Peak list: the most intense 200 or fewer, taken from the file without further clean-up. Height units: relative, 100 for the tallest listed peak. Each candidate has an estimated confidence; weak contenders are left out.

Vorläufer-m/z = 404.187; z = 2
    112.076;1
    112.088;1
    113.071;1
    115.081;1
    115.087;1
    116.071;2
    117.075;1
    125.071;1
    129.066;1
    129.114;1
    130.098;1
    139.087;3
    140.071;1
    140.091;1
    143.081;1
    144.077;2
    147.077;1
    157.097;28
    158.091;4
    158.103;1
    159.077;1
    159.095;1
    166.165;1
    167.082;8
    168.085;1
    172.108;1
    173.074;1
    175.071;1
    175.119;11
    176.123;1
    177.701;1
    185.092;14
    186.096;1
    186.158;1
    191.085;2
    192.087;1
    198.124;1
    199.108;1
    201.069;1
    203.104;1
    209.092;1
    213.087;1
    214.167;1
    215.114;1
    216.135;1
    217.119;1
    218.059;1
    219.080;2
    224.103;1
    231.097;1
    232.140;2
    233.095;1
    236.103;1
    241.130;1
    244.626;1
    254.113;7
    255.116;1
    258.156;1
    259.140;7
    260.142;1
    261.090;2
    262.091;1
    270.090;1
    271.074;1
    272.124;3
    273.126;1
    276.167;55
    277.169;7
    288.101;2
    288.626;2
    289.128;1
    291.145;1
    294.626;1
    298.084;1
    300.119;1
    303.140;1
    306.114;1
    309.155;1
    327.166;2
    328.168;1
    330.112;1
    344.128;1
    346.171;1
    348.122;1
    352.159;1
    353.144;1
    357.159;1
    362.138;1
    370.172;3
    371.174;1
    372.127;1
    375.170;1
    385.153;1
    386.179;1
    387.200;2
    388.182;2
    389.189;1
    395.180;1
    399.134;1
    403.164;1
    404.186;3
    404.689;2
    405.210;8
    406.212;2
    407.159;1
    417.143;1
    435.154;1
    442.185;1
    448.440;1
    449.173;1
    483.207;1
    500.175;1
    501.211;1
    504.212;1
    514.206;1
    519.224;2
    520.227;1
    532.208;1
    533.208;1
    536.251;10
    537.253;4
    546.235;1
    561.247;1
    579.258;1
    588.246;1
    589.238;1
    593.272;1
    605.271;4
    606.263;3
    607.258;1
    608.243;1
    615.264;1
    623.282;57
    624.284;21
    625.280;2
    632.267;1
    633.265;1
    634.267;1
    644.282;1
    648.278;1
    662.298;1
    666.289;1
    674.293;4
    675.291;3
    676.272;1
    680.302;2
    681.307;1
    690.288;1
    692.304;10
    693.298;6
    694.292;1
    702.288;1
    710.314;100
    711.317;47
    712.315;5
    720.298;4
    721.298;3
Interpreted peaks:
ion	m/z
y6	710.314
y5	623.282
y2	276.167
y6 M+1	711.317
a2	157.097
y5 M+1	624.284
b2	185.092
y1	175.119
y6-H2O	692.304
y4	536.251
b2-H2O	167.082
y2-NH3	259.140
y2 M+1	277.169
b3-H2O	254.113
y6 M+2	712.315
y5-H2O	605.271
y1-NH3	158.091
y4 M+1	537.253
b3	272.124
precursor++	404.186
int ME	261.090
y3-H2O	387.200
precursor++ M+1	404.689
int SM	219.080
int SM-CO	191.085
y3-NH3	388.182
int SSM-H2O	288.101
y4-NH3	519.224
int SME	348.122
b2 M+1	186.096
y2-H2O	258.156
a2 M+1	158.103
int ET-H2O	213.087
y5-H2O++	303.140
int SSME	435.154
imm. R-NH3	112.088
y2-NH3 M+1	260.142
y1 M+1	176.123
b3-H2O M+1	255.116
int MET	362.138
int SM-H2O	201.069
a5	504.212
int ET	231.097
b5	532.208
int SMET	449.173
precursor-H2O++	395.180
int SS-CO	147.077
int SME-H2O	330.112
int ET-CO	203.104
b2-H2O M+1	168.085
b4-H2O	385.153
int MET-H2O	344.128
b5 M+1	533.208
y3-NH3 M+1	389.189
int SSM	306.114
int SS	175.071
y4-NH3 M+1	520.227
b3 M+1	273.126
int ME-CO	233.095
int ME M+1	262.091
y1-NH3 M+1	159.095
imm. R	129.114
int SM-CO M+1	192.087
Peptide matches:
1. PSSMETR (confidence 99%)
Modified residues: none; Calculated mass: 806.3593 Da; Bond coverage: 5 of 6; Source protein: Glutaryl-CoA dehydrogenase, mitochondrial (GCDH, Q92947); Location: 188-194; Taxon: Homo sapiens; Precursor neutral mass: 806.359 Da

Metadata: Sample from Homo sapiens. Method used for fragmentation: HCD.